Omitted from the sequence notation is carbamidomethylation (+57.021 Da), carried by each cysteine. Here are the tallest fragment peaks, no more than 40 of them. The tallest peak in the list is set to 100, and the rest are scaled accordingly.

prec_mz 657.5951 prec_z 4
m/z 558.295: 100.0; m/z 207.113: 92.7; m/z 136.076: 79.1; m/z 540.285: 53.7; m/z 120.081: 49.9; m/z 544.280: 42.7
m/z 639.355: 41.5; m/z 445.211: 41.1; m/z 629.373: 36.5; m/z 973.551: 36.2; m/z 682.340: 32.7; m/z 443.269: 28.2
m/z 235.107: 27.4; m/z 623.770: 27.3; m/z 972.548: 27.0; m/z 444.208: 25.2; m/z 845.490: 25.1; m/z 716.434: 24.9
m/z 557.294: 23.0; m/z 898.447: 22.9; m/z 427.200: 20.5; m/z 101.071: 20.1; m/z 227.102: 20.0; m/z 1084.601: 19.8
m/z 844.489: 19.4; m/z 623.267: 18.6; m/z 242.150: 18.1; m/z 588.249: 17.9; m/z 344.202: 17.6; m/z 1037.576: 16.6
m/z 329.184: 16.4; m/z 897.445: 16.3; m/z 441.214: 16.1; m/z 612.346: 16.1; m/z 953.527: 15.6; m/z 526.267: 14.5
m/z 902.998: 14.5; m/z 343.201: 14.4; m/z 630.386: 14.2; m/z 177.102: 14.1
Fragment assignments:
207.113: a2
136.076: imm(Y)
120.081: imm(F)
235.107: b2
1084.601: y10
1037.576: y20^2
329.184: internal TGGL
953.527: y18^2
902.998: y17^2
Best match: AYGFDPATGGLDLKHPDIVADLVSR
Posterior probability: 60%
Could also be: -
Another precursor seems to contribute: AGIAANVDNAVQQSLEVIR (3+), giving b3 242.150, y6 716.434, y7 844.489, b10 897.445, y8 972.548

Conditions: Peptides were produced with trypsin as the protease. Data were collected with HCD fragmentation on Orbitrap Exploris 480.